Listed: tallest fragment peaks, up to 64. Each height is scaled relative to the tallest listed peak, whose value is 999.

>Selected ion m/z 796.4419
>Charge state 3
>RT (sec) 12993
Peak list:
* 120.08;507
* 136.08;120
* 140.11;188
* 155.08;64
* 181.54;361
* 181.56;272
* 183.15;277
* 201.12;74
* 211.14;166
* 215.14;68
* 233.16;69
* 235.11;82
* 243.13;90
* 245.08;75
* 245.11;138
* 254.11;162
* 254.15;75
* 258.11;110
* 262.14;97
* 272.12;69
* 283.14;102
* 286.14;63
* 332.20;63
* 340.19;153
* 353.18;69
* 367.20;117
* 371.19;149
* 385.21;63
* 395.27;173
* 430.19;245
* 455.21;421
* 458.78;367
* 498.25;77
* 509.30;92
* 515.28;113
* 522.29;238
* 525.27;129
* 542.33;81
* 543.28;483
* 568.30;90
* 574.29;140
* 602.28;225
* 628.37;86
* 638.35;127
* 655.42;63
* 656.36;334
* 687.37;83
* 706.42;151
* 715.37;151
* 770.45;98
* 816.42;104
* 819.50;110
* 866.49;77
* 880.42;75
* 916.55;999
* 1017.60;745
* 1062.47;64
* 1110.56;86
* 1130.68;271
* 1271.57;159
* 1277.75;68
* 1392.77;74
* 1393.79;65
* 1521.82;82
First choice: ATQELIPIEDFITPLK[Propionyl]FLDK (90%)
Modified residues: propionylation on K16
Molecular formula: C113H179N23O33
Theoretical neutral mass: 2386.3036 Da
Precursor mass error: +0.1 ppm
Measured neutral mass: 2386.304 Da
Order not shown by the fragments: A1-E4, P7-I8, F17-L18, D19-K20
Explained peaks:
mz,ion
262.14,y2
522.29,y4
706.42,y5
819.50,y6
916.55,y7
458.78,y7++
1017.60,y8
509.30,y8++
1130.68,y9
1277.75,y10
1392.77,y11
1521.82,y12
430.19,b4
543.28,b5
656.36,b6
1110.56,b10
245.11,y2-NH3
155.08,b2-H2O
283.14,b3-H2O
525.27,b5-H2O
638.35,b6-H2O
515.28,a5
628.37,a6
183.15,int. IP-CO
211.14,int. IP
215.14,int. IT
243.13,int. EL
245.08,int. ED
258.11,int. QE
332.20,int. K[Propionyl]F
340.19,int. PIE
353.18,int. QEL-H2O
371.19,int. QEL
395.27,int. PLK[Propionyl]
455.21,int. PIED
542.33,int. PLK[Propionyl]F
602.28,int. PIEDF
655.42,int. PLK[Propionyl]FL
715.37,int. PIEDFI
770.45,int. PLK[Propionyl]FLD
120.08,imm. F

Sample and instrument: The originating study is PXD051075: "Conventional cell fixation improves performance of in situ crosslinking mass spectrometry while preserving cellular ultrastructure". The study's record names Escherichia coli and Homo sapiens. Sample conditions: strain: A549; material: cells; treatment: 4% formaldehyde fixation; dose: 1 mM labeling reagent; time: 30 min labeling; medium: Ham's F-12K with 10% FBS. Digestion protease: trypsin. The instrument in this experiment was Orbitrap Eclipse; ions were fragmented by HCD.